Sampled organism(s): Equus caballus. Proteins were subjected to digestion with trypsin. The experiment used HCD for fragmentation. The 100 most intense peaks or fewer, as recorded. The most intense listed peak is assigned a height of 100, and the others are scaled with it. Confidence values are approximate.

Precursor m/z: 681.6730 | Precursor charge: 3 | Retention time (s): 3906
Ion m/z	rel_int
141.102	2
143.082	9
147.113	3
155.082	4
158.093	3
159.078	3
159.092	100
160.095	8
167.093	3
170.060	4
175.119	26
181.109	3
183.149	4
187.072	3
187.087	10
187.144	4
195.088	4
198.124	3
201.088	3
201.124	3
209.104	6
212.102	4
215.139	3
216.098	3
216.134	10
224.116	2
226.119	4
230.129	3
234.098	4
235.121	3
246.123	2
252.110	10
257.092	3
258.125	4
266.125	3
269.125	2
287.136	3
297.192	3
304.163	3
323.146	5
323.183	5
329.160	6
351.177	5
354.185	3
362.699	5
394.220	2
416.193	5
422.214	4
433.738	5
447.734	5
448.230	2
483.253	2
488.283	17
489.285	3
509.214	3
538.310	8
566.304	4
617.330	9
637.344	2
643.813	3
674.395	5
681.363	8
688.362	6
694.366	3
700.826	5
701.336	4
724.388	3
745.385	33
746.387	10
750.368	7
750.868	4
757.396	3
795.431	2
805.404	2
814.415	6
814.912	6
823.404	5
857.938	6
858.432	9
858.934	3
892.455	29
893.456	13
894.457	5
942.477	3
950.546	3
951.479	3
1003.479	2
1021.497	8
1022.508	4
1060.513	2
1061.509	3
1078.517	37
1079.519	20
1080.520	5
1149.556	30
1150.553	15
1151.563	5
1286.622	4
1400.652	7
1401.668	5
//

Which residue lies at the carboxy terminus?
R, that is, arginine.

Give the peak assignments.
143.082 is b(2); 158.093 is y(1)-NH3; 159.078 is internal GE-CO; 159.092 is imm(W); 160.095 is imm(W) iso1; 167.093 is internal GH-CO; 175.119 is y(1); 181.109 is internal HA-CO; 187.072 is internal GE; 195.088 is internal GH; 198.124 is internal SK-H2O; 201.088 is internal AE; 209.104 is internal HA; 216.134 is internal SK; 230.129 is internal AW-CO; 252.110 is internal GGH; 258.125 is internal AW; 266.125 is internal GHA; 287.136 is y(2)-NH3; 304.163 is y(2); 323.146 is internal GGHA; 329.160 is b(3); 351.177 is internal VGGH; 416.193 is b(4); 447.734 is b(9) 2+; 483.253 is b(10) 2+; 488.283 is y(4); 489.285 is y(4) iso1; 617.330 is y(5); 643.813 is y(12) 2+; 688.362 is y(6); 700.826 is y(14) 2+; 745.385 is y(7); 746.387 is y(7) iso1; 750.368 is y(15) 2+; 750.868 is y(15) 2+ iso1; 757.396 is b(8); 805.404 is y(16)-H2O 2+; 814.415 is y(16) 2+; 814.912 is y(16) 2+ iso1; 857.938 is y(17) 2+; 892.455 is y(8); 893.456 is y(8) iso1; 894.457 is y(8) iso2; 1003.479 is y(9)-H2O; 1021.497 is y(9); 1022.508 is y(9) iso1; 1060.513 is y(10)-H2O; 1078.517 is y(10); 1079.519 is y(10) iso1; 1080.520 is y(10) iso2; 1149.556 is y(11); 1150.553 is y(11) iso1; 1151.563 is y(11) iso2; 1286.622 is y(12); 1400.652 is y(14)

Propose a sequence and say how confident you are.
AAWSKVGGHAGEFGAEALER
Certainty: near certain, 99%
Other possibilities: n/a

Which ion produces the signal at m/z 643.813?
You are looking at y(12) 2+ at m/z 643.813, which corresponds to the last 12 residues (HAGEFGAEALER), charge 2+.

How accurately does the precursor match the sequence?
A theoretical m/z of 681.6729 puts the error at +0.1 ppm.